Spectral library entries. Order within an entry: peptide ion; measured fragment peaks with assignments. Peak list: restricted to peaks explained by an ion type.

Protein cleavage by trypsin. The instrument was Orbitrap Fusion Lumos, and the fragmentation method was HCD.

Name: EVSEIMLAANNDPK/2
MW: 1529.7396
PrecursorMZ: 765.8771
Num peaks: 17
129.103 51 y1-H2O
147.113 27 y1
201.124 100 a2
229.119 67 b2
244.167 89 y2
298.141 31 b3-H2O
312.157 21 int(SEI-H2O)
330.167 28 int(SEI)
427.185 40 b4-H2O
445.195 29 b4
540.270 21 b5-H2O
587.281 22 y5
658.319 44 y6
729.356 74 y7
842.442 58 y8
973.485 88 y9
1086.565 24 y10
Confidence: almost certain, 99%

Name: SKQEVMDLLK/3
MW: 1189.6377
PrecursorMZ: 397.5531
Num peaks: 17
86.097 58 immonium L/I
101.071 7 immonium Q
104.053 17 immonium M
129.103 100 y1-H2O
130.087 19 y1-NH3
147.114 37 y1
198.125 5 b2-H2O
216.135 12 b2
260.198 26 y2
344.195 9 b3
360.160 22 int(EVM)
373.283 13 y3
455.227 9 b4-H2O
473.238 26 b4
488.310 32 y4
572.306 9 b5
619.351 31 y5
Confidence: almost certain, 99%

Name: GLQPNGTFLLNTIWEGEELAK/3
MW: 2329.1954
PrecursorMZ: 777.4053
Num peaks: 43
120.081 6 immonium F
129.103 5 y1-H2O
130.087 3 y1-NH3
143.118 35 a2
147.113 8 y1
159.092 16 immonium W
171.113 18 b2
198.088 5 int(NT-H2O)
201.124 4 y2-NH3
212.104 4 int(PN)
216.099 4 int(NT)
218.151 8 y2
228.135 3 int(LN)
242.151 3 int(LQ)
299.173 25 b3
316.131 3 int(WE)
331.235 5 y3
370.174 4 int(PNGT)
460.279 6 y4
472.724 6 y8-NH3^2
481.237 6 y8^2
517.244 3 int(PNGTF)
630.328 8 int(PNGTFL)
646.343 33 y6
757.376 4 y7-H2O
775.386 27 y7
815.407 3 b8
911.470 6 b9-NH3
928.490 7 b9
961.465 100 y8
1007.520 9 y18-H2O^2
1008.019 14 y18-NH3^2
1016.527 13 y18^2
1041.574 6 b10
1074.549 16 y9
1175.596 8 y10
1238.655 6 b12-H2O
1239.651 6 b12-NH3
1256.664 5 b12
1271.630 4 y11-H2O
1272.625 4 y11-NH3
1289.640 10 y11
1402.722 3 y12
Confidence: almost certain, 99%

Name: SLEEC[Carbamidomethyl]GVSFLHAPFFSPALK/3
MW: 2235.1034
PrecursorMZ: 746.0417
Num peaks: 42
110.072 3 immonium H
120.081 6 immonium F
129.103 7 y1-H2O
130.087 3 y1-NH3
133.044 3 immonium C(cam)
147.113 6 y1
169.098 2 int(AP)
173.129 100 a2
201.124 32 b2
209.104 2 int(HA)
215.140 3 int(LE-CO)
231.098 4 int(EE-CO)
241.083 4 int(EE-H2O)
243.135 3 int(LE)
259.093 6 int(EE)
260.198 4 y2
282.182 2 int(PAL)
317.129 2 int(C[Carbamidomethyl]GV)
330.167 11 b3
401.114 4 int(EEC[Carbamidomethyl]-H2O)
419.125 2 int(EEC[Carbamidomethyl])
428.288 11 y4
459.211 5 b4
485.253 2 int(SFLH)
515.321 5 y5
557.808 4 y10^2
614.350 3 y11^2
662.389 2 y6
687.884 3 y12^2
731.401 17 y13^2
780.934 4 y14^2
880.950 2 y16-NH3^2
889.461 23 y16^2
906.511 30 y8
944.977 6 y17-H2O^2
953.982 20 y17^2
977.548 13 y9
1009.499 9 y18-H2O^2
1018.504 32 y18^2
1114.607 11 y10
1227.691 3 y11
1461.792 2 y13
Confidence: almost certain, 99%

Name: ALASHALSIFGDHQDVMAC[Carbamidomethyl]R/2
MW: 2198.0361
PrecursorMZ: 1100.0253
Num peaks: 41
110.071 30 immonium H
120.081 24 immonium F
175.119 51 y1
185.128 12 b2
256.166 10 b3
296.135 16 int(ASH)
367.173 10 int(ASHA)
406.186 27 y3
409.217 11 int(LASH)
452.261 36 a5
462.245 15 b5-H2O
480.256 63 b5
523.297 24 a6
537.226 29 y4
551.292 100 b6
636.293 55 y5
636.380 14 a7
664.376 63 b7
733.397 39 b8-H2O
751.319 17 y6
751.406 29 b8
846.478 36 b9-H2O
860.399 15 y15^2
864.495 12 b9
879.377 23 y7
928.928 16 y16^2
929.431 22 y16^2 M+1
972.452 14 y17^2
972.947 24 y17^2 M+1
1007.964 20 y18^2
1011.552 16 b10
1016.434 79 y8
1091.017 30 prec-H2O^2
1183.600 21 b12
1188.484 43 y10
1335.547 64 y11
1448.626 18 y12
1449.634 21 y12 M+1
1535.659 45 y13
1648.752 24 y14
1719.781 17 y15
Confidence: almost certain, 99%

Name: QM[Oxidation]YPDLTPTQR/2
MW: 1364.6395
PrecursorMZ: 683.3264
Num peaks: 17
101.071 19 a1
104.053 18 immonium M
136.076 99 immonium Y
175.120 57 y1
258.092 23 b2-H2O
259.076 52 b2-NH3
276.102 36 b2
464.250 15 y8^2
464.752 17 y8^2 M+1
501.280 61 y4
602.328 31 y5
674.324 43 prec-H2O^2
715.412 37 y6
830.439 20 y7
927.492 100 y8
1046.462 13 b9-NH3
1090.555 31 y9
Confidence: almost certain, 99%